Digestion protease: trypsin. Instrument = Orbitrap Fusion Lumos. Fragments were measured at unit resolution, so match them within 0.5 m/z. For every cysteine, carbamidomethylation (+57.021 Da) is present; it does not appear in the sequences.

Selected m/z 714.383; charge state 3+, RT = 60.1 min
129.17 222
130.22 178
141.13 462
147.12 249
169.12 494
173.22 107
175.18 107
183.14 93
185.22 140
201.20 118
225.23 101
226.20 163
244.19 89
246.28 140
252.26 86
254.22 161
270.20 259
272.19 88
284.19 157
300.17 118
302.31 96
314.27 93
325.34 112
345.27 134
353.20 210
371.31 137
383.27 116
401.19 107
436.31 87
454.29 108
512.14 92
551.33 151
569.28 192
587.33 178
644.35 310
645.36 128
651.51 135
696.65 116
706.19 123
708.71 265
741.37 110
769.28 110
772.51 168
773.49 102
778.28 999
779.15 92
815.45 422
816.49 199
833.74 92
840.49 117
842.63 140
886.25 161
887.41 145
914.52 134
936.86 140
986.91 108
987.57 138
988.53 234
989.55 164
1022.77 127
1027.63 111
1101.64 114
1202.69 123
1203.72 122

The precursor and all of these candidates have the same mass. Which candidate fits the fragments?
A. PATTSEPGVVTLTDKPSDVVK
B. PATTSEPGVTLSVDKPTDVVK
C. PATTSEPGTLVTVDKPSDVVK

PATTSEPGVVTLTDKPSDVVK, option A.

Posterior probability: 0.99
What each peak is: 778.28 y15 2+, 169.12 b2, 141.13 a2, 644.35 y6, 708.71 p-H2O 3+, 270.20 b3, 147.12 y1, 988.53 y9, 129.17 y1-H2O, 353.20 b4-H2O, 569.28 b6-H2O, 587.33 b6, 772.51 y7, 989.55 y9 M+1, 886.25 y17 2+, 551.33 y10 2+, 246.28 y2, 842.63 y16 2+, 936.86 y18 2+, 371.31 b4 or b8 2+, 651.51 y12 2+, 345.27 y3, 645.36 y6 M+1, 1022.77 y20 2+, 1202.69 y11, 840.49 b9, 1101.64 y10, 741.37 b8, 173.22 y3 2+, 773.49 y7 M+1